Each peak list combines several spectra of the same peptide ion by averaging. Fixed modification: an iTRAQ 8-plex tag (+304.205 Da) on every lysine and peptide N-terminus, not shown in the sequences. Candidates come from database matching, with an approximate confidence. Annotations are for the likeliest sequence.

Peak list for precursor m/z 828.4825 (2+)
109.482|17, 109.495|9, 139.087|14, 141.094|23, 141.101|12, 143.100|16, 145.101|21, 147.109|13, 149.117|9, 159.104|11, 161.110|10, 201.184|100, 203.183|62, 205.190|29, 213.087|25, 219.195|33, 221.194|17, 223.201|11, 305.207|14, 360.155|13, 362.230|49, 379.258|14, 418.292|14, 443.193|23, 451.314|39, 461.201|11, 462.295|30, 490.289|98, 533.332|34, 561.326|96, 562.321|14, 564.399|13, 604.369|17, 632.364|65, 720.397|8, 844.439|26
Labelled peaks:
int PD	213.087
cleaved tag	305.207
int PDF	360.155
b1	362.230
y1	451.314
int PDFT	461.201
a2	462.295
b2	490.289
a3	533.332
b3	561.326
b3 iso1	562.321
y2	564.399
a4	604.369
b4	632.364
b6	844.439
Likeliest peptide: GQAAPDFTLK
How sure: almost certain, 99%
Modified residues: only the fixed ones
Formula: C61[13C]14H122N18[15N]2O21
Theoretical neutral mass: 1654.9504 Da
Cleavages seen: 7 of 9
Protein: Peroxiredoxin Q, chloroplastic (PRXQ, Q9LU86)
Location: 72-81
Organism: Arabidopsis thaliana
Stretches of unproven order: P5-D6, F7-T8

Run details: Material from Arabidopsis thaliana was analysed. Precursors were fragmented using HCD.